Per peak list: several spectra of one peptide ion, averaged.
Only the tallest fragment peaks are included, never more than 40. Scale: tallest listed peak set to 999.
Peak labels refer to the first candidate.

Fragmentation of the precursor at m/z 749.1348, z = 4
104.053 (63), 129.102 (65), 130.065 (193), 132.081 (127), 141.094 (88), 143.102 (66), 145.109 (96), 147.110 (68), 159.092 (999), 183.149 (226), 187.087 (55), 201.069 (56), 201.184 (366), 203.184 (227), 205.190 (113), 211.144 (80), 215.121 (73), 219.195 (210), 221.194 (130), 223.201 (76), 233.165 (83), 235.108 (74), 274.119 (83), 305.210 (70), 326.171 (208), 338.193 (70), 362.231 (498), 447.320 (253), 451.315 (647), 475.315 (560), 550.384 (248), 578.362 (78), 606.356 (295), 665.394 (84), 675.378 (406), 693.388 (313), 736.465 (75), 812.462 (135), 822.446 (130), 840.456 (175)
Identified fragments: 451.32 = y1 +K(+304.21), 550.38 = y2 +V, 736.47 = y3 +W, 362.23 = b1 +(+304.21)-G, 475.32 = b2 +L, 606.36 = b3 +M, 693.39 = b4 +S, 840.46 = b5 +F, 675.38 = b4-18, 822.45 = b5-18, 447.32 = a2, 578.36 = a3, 665.39 = a4, 812.46 = a5, 183.15 = int PL-28, 211.14 = int PL, 235.11 = int SF, 326.17 = int PLD, 104.05 = immonium M, 159.09 = immonium W, 305.21 = intact tag
Putative IDs:
#1 (+304.21)-GLMSFPLDGNNSTDFIEDWVK(+304.21) - 0.90
Mods: an iTRAQ 8-plex tag on the N-terminus and an iTRAQ 8-plex tag on K21 | Calculated monoisotopic mass: 2992.5102 Da | Explained intensity: 71%

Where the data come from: Taxonomy: Arabidopsis thaliana. Peptide fragmentation: HCD.